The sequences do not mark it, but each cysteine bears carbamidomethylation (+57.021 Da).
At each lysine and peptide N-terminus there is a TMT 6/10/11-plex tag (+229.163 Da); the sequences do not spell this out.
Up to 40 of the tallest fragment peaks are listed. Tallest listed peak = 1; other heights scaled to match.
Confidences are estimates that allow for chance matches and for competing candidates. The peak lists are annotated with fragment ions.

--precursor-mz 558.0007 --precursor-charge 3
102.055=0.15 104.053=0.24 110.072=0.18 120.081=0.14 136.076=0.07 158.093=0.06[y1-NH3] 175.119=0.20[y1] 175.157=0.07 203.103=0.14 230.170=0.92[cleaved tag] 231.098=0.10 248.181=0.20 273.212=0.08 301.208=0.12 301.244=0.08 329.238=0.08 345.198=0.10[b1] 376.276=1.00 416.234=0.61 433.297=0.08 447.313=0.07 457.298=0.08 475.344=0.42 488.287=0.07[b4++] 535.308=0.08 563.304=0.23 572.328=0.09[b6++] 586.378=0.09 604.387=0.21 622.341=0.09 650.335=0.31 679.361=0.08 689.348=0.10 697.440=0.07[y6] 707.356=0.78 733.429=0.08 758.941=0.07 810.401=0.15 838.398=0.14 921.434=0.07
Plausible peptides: {"DKWSPALQIR": 0.90}
Modified residues: only the fixed ones
Monoisotopic mass: 1670.9874 Da
Matched intensity: 19%
Precursor neutral mass: 1670.980 Da
Residues the ladder does not order: K2-S4, P5-A6, L7-I9
Another precursor seems to contribute: ADFSGMTEEVK (3+, m/z 557.96): y1 376.276, b2 416.234, y2 475.344, b3 563.304, y3 604.387, b4 650.335, b5 707.356, y4 733.429, b6 838.398

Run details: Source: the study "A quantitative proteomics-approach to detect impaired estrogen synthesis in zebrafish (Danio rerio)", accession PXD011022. Species sampled: Danio rerio. Conditions of this sample: material: testis; time: 21 days exposure. Cleaved with trypsin. Note that the instrument was Q Exactive.